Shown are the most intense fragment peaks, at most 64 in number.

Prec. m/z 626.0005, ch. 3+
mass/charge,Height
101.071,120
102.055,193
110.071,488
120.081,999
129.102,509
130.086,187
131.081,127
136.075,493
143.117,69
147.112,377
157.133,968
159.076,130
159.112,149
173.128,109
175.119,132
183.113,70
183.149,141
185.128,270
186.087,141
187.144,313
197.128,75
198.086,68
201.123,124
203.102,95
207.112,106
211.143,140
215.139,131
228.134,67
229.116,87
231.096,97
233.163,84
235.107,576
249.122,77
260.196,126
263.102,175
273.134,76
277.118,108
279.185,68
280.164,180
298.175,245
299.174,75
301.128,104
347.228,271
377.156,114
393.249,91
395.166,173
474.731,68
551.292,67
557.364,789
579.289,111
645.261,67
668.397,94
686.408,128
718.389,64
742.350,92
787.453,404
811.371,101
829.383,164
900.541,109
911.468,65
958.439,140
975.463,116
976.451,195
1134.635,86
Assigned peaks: {"Imm-F": 120.081, "a2": 157.133, "y5": 557.364, "int(SF)": 235.107, "y1-H2O": 129.102, "Imm-Y": 136.075, "Imm-H": 110.071, "y7": 787.453, "y1": 147.112, "int(LT-CO)": 187.144, "y3": 347.228, "b2": 185.128, "int(PLS)": 298.175, "b8": 976.451, "Imm-E": 102.055, "y1-NH3": 130.086, "int(PLS-H2O)": 280.164, "int(EQH)": 395.166, "b7": 829.383, "int(PL-CO)": 183.149, "b8-H2O": 958.439, "int(PL)": 211.143, "int(LT)": 215.139, "y6": 686.408, "y2": 260.196, "int(LS)": 201.123, "Imm-Q": 101.071, "int(EQH-H2O)": 377.156, "b5": 579.289, "int(LS-CO)": 173.128, "y8": 900.541, "int(SF-CO)": 207.112, "int(HY)": 301.128, "b7-H2O": 811.371, "int(TE)": 231.096, "int(TE-CO)": 203.102, "y6-H2O": 668.397, "b6": 742.350, "y10": 1134.635, "int(HY-CO)": 273.134, "int(LT-H2O)": 197.128, "int(LS-H2O)": 183.113, "y5++": 279.185, "a5": 551.292}
Top hit: AIEQHYSFLTEPLSIK
Estimated confidence: 99%
Mods: none | Formula: C87H134N20O26 | Theoretical neutral mass: 1874.9778 Da | Precursor mass error: +1.0 ppm | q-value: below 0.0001 | Protein: Probable RNA helicase armi (armi, Q6J5K9) | Location: 513-528 | Organism: Drosophila melanogaster | Neutral mass: 1874.980 Da

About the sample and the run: Taxonomy: Drosophila melanogaster. Digestion of the proteins employed trypsin. Acquisition: HCD on Q Exactive.